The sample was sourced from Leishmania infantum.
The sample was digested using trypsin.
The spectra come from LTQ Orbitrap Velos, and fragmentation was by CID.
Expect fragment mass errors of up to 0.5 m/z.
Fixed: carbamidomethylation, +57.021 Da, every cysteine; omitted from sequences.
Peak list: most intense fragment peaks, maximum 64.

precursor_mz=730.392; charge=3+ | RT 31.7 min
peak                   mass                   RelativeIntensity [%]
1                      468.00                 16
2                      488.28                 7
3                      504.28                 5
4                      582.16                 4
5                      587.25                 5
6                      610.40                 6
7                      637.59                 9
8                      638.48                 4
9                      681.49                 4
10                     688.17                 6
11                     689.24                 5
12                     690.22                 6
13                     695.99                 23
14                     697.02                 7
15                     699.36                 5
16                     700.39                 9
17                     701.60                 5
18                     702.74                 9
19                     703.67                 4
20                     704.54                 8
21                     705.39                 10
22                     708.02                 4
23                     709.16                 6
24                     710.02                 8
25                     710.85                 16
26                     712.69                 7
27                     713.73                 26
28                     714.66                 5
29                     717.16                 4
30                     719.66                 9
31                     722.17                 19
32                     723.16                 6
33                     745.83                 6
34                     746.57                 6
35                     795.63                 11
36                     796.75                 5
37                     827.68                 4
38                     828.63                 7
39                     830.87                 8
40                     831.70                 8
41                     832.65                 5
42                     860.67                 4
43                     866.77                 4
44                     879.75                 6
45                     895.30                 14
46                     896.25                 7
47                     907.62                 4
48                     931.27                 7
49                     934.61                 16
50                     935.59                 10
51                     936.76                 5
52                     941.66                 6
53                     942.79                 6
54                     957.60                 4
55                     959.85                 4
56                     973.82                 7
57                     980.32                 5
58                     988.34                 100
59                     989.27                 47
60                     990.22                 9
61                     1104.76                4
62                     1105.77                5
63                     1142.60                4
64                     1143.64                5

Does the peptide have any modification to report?
No modification to report.

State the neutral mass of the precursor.
The calculation (m/z − 1.00728) × 3 returns 2188.154 Da.

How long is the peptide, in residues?
22 residues.

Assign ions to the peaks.
y6: 637.59
y9 +PSL: 934.61
y9(2+): 468.00
y12(2+) +GDI: 610.40
y14(2+) +AI: 702.74
y16(2+) +VS: 795.63
y17(2+) +A: 830.87
y18(2+) +Q: 895.30
y20(2+) +GE: 988.34
b7: 699.36
b12: 1142.60
y6+i: 638.48
y9+i: 935.59

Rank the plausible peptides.
1. TLGEQAVSAIGDIPSLPANAHK (confidence 99%)

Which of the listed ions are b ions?
b7 and b12.

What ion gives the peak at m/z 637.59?
Identity of m/z 637.59: y6 - the last 6 residues (PANAHK), charge 1+.

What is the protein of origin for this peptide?
Hypothetical_protein (LINF_330005100, A0A6L0XNU8), residues 689 to 710.